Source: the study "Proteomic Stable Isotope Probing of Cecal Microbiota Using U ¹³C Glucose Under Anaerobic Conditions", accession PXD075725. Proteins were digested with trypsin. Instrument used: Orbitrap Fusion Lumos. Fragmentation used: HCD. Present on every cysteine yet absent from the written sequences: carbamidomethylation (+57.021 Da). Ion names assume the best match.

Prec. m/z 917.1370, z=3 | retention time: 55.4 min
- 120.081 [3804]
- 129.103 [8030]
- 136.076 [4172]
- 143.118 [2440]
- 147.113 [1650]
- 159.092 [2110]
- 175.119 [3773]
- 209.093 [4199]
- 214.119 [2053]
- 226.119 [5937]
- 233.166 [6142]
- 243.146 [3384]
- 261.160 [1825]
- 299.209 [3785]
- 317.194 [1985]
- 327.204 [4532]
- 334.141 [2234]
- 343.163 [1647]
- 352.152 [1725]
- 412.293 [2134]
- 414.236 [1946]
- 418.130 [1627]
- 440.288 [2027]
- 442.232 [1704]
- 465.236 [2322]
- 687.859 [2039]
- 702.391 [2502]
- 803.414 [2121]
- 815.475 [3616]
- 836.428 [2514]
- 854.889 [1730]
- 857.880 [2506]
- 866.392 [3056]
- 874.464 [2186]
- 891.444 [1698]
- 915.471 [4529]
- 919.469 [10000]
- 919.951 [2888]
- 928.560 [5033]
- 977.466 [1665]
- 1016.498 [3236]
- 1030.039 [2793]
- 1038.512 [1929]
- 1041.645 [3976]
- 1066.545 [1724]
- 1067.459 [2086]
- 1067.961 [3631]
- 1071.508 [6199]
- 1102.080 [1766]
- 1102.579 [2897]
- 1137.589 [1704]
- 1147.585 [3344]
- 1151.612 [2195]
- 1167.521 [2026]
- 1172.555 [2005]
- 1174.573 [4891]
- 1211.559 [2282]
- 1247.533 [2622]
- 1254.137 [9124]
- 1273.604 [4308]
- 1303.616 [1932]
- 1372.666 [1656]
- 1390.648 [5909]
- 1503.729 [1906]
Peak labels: 175.119 y1, 702.391 y6, 815.475 y7, 928.560 y8, 1041.645 y9, 1030.039 y18(2+), 1254.137 y22(2+), 836.428 y22(3+), 243.146 b2, 854.889 b15(2+), 1174.573 b21(2+), 226.119 b2-17, 327.204 int. KPT, 334.141 int. TYS-18, 352.152 int. TYS, 414.236 int. ADKV, 440.288 int. NVII, 442.232 int. DNVI, 120.081 imm. F, 136.076 imm. Y
Assignment: NKPTYSPFVECGDNVIIINADKVR 90%
Modified residues: only the fixed ones | Molecular formula: C121H193N33O38S | Monoisotopic mass: 2748.3905 Da | Measured neutral mass: 2748.389 Da | Order taken from the database: N1-K2, P3-S6, P7-V15, N19-D21, K22-V23